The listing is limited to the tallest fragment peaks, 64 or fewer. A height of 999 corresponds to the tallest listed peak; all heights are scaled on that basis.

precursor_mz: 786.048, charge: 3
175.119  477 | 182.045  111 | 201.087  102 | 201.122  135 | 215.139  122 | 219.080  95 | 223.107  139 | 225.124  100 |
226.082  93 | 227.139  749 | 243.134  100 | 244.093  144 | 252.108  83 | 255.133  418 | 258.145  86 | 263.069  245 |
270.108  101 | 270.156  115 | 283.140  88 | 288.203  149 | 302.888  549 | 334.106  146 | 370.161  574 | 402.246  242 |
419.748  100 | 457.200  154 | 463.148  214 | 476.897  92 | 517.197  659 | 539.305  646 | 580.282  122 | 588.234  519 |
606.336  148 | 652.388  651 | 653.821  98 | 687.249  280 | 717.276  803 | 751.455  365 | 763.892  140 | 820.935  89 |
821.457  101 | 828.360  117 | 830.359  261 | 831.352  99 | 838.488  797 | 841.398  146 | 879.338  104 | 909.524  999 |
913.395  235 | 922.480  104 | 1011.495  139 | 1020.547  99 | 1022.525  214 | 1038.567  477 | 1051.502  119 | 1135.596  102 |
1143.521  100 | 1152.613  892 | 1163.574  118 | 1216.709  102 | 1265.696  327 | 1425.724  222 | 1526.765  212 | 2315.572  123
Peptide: [+26.0157]-VEDM[+15.9949]AELTC[+57.0215]LNEASVLHNLR - 90%
Mods: an acetaldehyde adduct on the N-terminus, oxidation on M4 and carbamidomethylation on C9; Matched intensity: 78%; Bonds covered: 18 of 19; Source protein: Myosin-11 (Myh11, O08638); Location: 87-106; Protein's organism: Mus musculus; Measured neutral mass: 2355.122 Da; Residues the ladder does not order: V1-E2
Peak assignments: 175.119 (y1), 201.087 (internal AE), 215.139 (internal LT), 219.080 (internal M[+15.9949]A), 225.124 (internal EL-H2O), 226.082 (internal NE-H2O), 227.139 (a2), 243.134 (internal EL), 244.093 (internal NE), 252.108 (internal HN), 255.133 (b2), 258.145 (internal ASV), 263.069 (internal DM[+15.9949]), 270.156 (y4++), 288.203 (y2), 334.106 (internal DM[+15.9949]A), 370.161 (b3), 402.246 (y3), 419.748 (y7++), 463.148 (internal EDM[+15.9949]A), 517.197 (b4), 539.305 (y4), 588.234 (b5), 652.388 (y5), 717.276 (b6), 751.455 (y6), 763.892 (y13++), 821.457 (y7-NH3), 830.359 (b7), 838.488 (y7), 909.524 (y8), 913.395 (b8-H2O), 1038.567 (y9), 1051.502 (y18++), 1152.613 (y10), 1265.696 (y11), 1425.724 (y12), 1526.765 (y13)

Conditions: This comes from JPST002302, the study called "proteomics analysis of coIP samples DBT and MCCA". This sample is of Mus musculus origin. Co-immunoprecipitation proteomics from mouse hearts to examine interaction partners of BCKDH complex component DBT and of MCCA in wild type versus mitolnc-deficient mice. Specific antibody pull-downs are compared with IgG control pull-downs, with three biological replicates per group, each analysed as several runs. Experimental condition: treatment: IgG control pull-down. Proteolytic enzyme: trypsin. Spectra were recorded on Q Exactive using HCD fragmentation.